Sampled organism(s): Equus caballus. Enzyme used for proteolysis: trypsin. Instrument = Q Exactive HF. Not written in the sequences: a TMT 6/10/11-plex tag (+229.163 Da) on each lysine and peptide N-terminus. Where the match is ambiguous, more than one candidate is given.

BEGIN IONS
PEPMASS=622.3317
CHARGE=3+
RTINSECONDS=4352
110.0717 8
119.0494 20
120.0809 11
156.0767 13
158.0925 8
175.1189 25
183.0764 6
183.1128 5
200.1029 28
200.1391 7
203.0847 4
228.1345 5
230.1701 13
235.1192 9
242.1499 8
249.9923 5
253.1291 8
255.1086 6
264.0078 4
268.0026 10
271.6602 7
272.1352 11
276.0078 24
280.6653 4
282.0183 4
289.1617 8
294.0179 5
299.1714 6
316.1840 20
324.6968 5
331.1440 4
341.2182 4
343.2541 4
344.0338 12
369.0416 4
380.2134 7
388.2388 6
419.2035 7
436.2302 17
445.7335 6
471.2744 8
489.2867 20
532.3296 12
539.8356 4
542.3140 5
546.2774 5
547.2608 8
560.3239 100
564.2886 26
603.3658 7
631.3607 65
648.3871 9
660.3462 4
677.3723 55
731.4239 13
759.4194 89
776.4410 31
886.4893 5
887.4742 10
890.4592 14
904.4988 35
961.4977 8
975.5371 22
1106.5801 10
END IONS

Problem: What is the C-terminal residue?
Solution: The residue is arginine (R).

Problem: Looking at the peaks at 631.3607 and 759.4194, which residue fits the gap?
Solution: For a gap of 128.0587, the match is glutamine (Q), with residue mass 128.0586.

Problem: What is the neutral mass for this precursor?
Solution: M = (m/z − 1.00728) × 3 = 1863.973 Da.

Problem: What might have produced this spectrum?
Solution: GTTAAQMAQVLQFNR
P(correct): 99%
Also possible: none in contention

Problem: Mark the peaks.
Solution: 120.0809: F immonium; 158.0925: y1-17; 175.1189: y1; 200.1029: int. AQ; 200.1391: int. QV-28; 203.0847: int. MA; 228.1345: int. QV; 230.1701: tag ion; 242.1499: int. LQ; 272.1352: y2-17; 289.1617: y2; 299.1714: int. AQV; 331.1440: int. AQM; 341.2182: int. QVL; 380.2134: y6-17^2+; 388.2388: b2; 419.2035: y3-17; 436.2302: y3; 471.2744: b3-18; 489.2867: b3; 532.3296: a4; 542.3140: b4-18; 546.2774: y4-18; 547.2608: y4-17; 560.3239: b4; 564.2886: y4; 603.3658: a5; 631.3607: b5; 660.3462: y5-17; 677.3723: y5; 731.4239: a6; 759.4194: b6; 776.4410: y6; 887.4742: y7-17; 890.4592: b7; 904.4988: y7; 961.4977: b8; 975.5371: y8; 1106.5801: y9